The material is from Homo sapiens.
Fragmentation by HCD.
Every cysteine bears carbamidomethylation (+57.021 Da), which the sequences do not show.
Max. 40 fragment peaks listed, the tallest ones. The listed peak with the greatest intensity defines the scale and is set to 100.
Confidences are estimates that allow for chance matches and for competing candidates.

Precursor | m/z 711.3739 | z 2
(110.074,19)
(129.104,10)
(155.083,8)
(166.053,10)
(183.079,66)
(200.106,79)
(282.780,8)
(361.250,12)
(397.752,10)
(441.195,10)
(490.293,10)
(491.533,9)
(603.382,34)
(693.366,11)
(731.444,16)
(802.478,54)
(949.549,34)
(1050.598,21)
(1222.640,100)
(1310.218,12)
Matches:
1. AQGDTFAQLETLK (99%)
Modifications: none
Theoretical neutral mass: 1420.7198 Da
Protein: Outer dynein arm-docking complex subunit 3 (ODAD3, A5D8V7)
Residues: 380-392
Species: Homo sapiens
Order not fixed by the main ion series: A1-Q2, G3-D4, T11-K13
Labelled peaks: 129.104 (y1-H2O) | 183.079 (b2-NH3) | 200.106 (b2) | 361.250 (y3) | 490.293 (y4) | 603.382 (y5) | 731.444 (y6) | 802.478 (y7) | 949.549 (y8) | 1050.598 (y9) | 1222.640 (y11)